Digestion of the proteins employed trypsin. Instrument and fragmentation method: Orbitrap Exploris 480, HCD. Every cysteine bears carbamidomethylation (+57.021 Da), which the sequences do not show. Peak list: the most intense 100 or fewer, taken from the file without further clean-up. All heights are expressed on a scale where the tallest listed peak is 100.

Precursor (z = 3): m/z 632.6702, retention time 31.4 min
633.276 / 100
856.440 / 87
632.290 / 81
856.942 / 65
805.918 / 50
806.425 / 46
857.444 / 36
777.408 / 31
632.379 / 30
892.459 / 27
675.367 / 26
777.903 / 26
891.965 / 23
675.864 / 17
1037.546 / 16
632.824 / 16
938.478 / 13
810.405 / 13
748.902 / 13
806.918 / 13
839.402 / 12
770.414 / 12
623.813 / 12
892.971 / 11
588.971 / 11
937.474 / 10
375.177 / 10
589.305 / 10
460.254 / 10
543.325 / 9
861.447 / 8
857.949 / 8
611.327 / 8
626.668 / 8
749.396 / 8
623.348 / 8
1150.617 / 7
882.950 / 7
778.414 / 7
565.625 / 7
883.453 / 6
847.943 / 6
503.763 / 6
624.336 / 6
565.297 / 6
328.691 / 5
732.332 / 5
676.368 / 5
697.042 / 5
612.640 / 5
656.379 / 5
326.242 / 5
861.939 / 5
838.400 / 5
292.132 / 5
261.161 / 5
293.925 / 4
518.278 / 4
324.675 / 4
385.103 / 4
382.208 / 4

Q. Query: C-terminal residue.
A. R, arginine.

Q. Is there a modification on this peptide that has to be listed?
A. No, there is none to report.

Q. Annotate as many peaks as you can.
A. 324.675 (y5^2); 611.327 (y10^2); 675.367 (y12^2); 748.902 (y13^2); 777.408 (y14^2); 805.918 (y15^2); 856.440 (y16^2); 891.965 (y17^2); 861.447 (b17^2); 847.943 (y16-NH3^2); 882.950 (y17-H2O^2); 382.208 (b5-H2O); 770.414 (b9-H2O); 626.668 (precursor-H2O^3); 261.161 (internal IF); 675.864 (y12^2 isotope); 676.368 (y12^2 2nd isotope); 777.903 (y14^2 isotope); 806.425 (y15^2 isotope); 856.942 (y16^2 isotope); 857.444 (y16^2 2nd isotope); 857.949 (y16^2 3rd isotope); 883.453 (y17-H2O^2 isotope); 892.459 (y17^2 isotope)

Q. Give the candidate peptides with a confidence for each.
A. LATGGFGAIFLAESETRR (0.99)

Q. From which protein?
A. Serine/threonine protein kinase (MXAN_7370, Q1CVU6), residues 27 to 44.

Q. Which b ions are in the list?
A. b17.

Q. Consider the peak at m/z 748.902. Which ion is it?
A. What appears at m/z 748.902 is y13^2, namely the last 13 residues (FGAIFLAESETRR), charge 2+.